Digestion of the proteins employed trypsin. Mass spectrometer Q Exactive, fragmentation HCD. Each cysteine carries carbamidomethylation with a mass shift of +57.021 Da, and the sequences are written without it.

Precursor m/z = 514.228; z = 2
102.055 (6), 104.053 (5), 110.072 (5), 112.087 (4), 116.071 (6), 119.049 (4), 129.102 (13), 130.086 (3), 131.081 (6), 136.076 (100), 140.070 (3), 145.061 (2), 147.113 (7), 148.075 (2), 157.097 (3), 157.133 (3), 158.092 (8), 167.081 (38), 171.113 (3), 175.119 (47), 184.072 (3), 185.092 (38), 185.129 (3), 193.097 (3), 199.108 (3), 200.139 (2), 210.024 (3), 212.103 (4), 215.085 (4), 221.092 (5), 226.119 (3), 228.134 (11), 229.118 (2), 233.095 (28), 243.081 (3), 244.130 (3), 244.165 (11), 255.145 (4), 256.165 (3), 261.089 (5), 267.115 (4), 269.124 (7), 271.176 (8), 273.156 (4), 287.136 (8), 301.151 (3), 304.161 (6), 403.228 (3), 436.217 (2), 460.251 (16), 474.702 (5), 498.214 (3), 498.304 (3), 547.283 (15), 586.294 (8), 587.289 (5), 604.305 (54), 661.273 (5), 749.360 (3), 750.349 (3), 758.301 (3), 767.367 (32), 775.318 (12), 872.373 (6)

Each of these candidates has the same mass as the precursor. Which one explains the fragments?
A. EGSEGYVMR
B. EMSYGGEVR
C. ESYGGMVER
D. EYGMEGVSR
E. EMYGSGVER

E: EMYGSGVER. Matched b and y ions by option: 1 for A, 5 for B, 3 for C, 2 for D and 8 for E.

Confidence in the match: very strong
Ions assigned: {"y1": 175.119, "y2": 304.161, "y3": 403.228, "y4": 460.251, "y5": 547.283, "y6": 604.305, "y7": 767.367, "b2": 261.089, "y1-NH3": 158.092, "y2-NH3": 287.136, "y6-H2O": 586.294, "y7-H2O": 749.360, "b2-H2O": 243.081, "a1": 102.055, "a2": 233.095, "internal-GV-CO": 129.102, "internal-GS": 145.061, "internal-GV": 157.097, "internal-YG-CO": 193.097, "internal-YG": 221.092, "internal-SGV-H2O": 226.119, "internal-VE": 229.118, "internal-SGV": 244.130, "internal-GSGV": 301.151, "M immonium": 104.053, "R-NH3 immonium": 112.087, "Y immonium": 136.076}